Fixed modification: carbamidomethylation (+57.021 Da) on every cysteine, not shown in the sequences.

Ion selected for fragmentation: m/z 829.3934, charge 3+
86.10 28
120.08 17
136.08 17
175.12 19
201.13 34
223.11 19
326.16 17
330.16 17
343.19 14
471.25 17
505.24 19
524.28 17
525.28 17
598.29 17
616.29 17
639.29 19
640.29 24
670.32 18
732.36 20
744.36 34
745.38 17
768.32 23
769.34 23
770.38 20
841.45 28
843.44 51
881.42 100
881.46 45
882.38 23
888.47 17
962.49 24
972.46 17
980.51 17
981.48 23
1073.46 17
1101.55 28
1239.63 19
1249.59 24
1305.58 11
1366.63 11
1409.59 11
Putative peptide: KQCDVLVEEFEEVIEDWYR, 99%
Monoisotopic mass: 2485.1471 Da | Precursor error: +4.5 ppm | From protein: Protein canopy homolog 3 (CNPY3, Q9BT09) | Residues: 164-182 | Observed mass: 2485.158 Da | Residues whose order the peaks leave open: K1-L6, F10-E12, W17-Y18
Labelled peaks:
b2-H2O^2	120.08
Y immonium	136.08
y1	175.12
LVEE internal	471.25
y3	524.28
b10-NH3^2	616.29
y4	639.29
b6	744.36
y5	768.32
b7	843.44
y6	881.42
y7-H2O	962.49
b8	972.46
y7	980.51
b9	1101.55

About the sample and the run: Organism: Homo sapiens. Digest: trypsin. Mass spectrometer used: TripleTOF 5600.